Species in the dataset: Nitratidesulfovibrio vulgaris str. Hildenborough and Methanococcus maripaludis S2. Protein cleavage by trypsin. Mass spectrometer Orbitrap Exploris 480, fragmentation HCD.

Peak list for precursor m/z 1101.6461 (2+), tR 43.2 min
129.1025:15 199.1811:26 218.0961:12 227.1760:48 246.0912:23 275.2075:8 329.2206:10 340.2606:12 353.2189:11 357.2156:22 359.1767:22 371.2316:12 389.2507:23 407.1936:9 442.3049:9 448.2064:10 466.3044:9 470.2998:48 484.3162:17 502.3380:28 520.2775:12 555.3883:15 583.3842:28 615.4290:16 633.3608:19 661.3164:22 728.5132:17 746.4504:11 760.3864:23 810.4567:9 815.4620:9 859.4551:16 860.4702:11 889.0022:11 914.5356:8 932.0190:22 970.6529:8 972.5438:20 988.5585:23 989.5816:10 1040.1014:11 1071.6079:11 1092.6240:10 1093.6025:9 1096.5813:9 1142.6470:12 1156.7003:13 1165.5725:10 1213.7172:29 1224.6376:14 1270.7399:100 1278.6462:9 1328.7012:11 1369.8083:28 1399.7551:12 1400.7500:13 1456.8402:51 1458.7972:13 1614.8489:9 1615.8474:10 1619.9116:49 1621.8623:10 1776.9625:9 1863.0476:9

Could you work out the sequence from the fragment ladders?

For the precursor at m/z 1101.6461 in charge state 2+, the neutral mass is 2201.278 Da.

y ions in order from the C-terminus, measured from water plus a proton (19.018):
y2 275.2075: +256.1897 = perhaps K + K
y3 389.2507: +114.0432 = N
y4 502.3380: +113.0873 = L/I
y5 615.4290: +113.0910 = L/I
y6 728.5132: +113.0842 = L/I
y(n) 1156.7003: +428.1871 = an unread stretch
y(n) 1213.7172: +57.0169 = G
y(n) 1270.7399: +57.0227 = G
y(n) 1369.8083: +99.0684 = V
y(n) 1456.8402: +87.0319 = S
y(n) 1619.9116: +163.0714 = Y
y(n) 1863.0476: +243.1360 = a gap that fits D + K, or R + S (order open)
Last y ion to MH+: 339.24 = an unread stretch

Take a proton (1.007) as the start and read the b series from the N-terminus:
b2 227.1760: +226.1687 = perhaps L/I + L/I
b3 340.2606: +113.0846 = L/I
b5 484.3162: +144.0556 = a gap that fits G + S (order open)
b6 583.3842: +99.0680 = V
b7 746.4504: +163.0662 = Y
b(n) 989.5816: +243.1312 = a gap that fits D + K, or R + S (order open)

Putting the steps together: [gap 226.1687]L[gap 144.0556]VYSVGG[gap 428.1871]LLLN[gap 256.1897]. This is not a full sequence. L stands for leucine or isoleucine, which have the same mass.

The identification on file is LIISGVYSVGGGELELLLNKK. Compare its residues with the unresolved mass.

226.1687 = LI (calculated 226.168)
144.0556 = SG (calculated 144.053)
428.1871 = GELE (calculated 428.191)
256.1897 = KK (calculated 256.190)
Calculated mass 2201.267 Da; observed 2201.278 Da.

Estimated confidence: 0.99
Labelled peaks: y1-H2O+ = 129.1025 | a2+ = 199.1811 | b2+ = 227.1760 | y2+ = 275.2075 | b3+ = 340.2606 | ISGV internal = 357.2156 | IISG internal = 371.2316 | y3+ = 389.2507 | SGVY internal = 407.1936 | b5-H2O+ = 466.3044 | b5+ = 484.3162 | y4+ = 502.3380 | a6+ = 555.3883 | b6+ = 583.3842 | y5+ = 615.4290 | y6+ = 728.5132 | b7+ = 746.4504 | y15++ = 810.4567 | b8-H2O+ = 815.4620 | b9-H2O+ = 914.5356 | y18++ = 932.0190 | y19++ = 988.5585 | b10+ = 989.5816 | prec-H2O++ = 1092.6240 | y10+ = 1156.7003 | y11+ = 1213.7172 | y12+ = 1270.7399 | y13+ = 1369.8083 | y14+ = 1456.8402 | y15+ = 1619.9116 | y18+ = 1863.0476
Looks chimeric with: NMITGASQADAAVLVVNVDDAK (2+), giving b2+ = 246.0912 | b3+ = 359.1767 | y4+ = 448.2064 | y6+ = 661.3164 | y7+ = 760.3864 | y8+ = 859.4551 | y9+ = 972.5438 | y10+ = 1071.6079 | y11+ = 1142.6470 | y14+ = 1399.7551 | y16+ = 1614.8489